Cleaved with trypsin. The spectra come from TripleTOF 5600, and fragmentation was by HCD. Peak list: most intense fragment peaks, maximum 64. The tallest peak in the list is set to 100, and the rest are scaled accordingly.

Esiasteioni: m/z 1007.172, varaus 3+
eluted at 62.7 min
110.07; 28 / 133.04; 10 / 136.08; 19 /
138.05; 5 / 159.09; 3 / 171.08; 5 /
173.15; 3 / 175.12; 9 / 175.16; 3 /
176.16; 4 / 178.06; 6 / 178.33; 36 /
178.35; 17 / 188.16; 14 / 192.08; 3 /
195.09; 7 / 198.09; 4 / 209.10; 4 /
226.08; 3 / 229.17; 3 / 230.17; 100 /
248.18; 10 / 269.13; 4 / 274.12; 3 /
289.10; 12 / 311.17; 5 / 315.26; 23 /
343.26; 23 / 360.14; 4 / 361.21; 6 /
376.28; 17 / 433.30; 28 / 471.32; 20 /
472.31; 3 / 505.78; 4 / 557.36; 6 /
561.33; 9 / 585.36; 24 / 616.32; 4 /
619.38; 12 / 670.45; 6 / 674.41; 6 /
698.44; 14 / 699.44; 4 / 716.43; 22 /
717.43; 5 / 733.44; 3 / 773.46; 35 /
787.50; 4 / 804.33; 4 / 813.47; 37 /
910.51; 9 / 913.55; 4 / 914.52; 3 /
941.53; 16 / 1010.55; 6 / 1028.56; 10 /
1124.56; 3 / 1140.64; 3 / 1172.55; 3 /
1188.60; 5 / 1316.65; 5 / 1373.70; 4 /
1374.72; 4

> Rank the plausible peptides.
1. [TMT6plex]-IQNLDQSC[Carbamidomethyl]QGTYIC[Carbamidomethyl]QAHGPWGK[TMT6plex] 99%

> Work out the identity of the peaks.
230.17 whole tag, 813.47 b5, 773.46 y5, 433.30 y2, 110.07 immonium H, 585.36 b3, 343.26 b1, 315.26 a1, 716.43 y4, 471.32 b2, 136.08 immonium Y, 376.28 y1, 941.53 b6, 698.44 b4, 619.38 y3, 289.10 int(C[Carbamidomethyl]Q), 133.04 immonium C(cam), 1028.56 b7, 910.51 y6, 195.09 int(HG), 670.45 a4, 557.36 a3, 1010.55 b7-H2O, 1188.60 b8, 1316.65 b9, 360.14 int(C[Carbamidomethyl]QA), 209.10 int(AH), 274.12 int(IC[Carbamidomethyl]), 159.09 immonium W

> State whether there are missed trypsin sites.
Count: 0.

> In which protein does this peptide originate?
Basement membrane-specific heparan sulfate proteoglycan core protein (HSPG2, P98160), residues 3453 to 3474.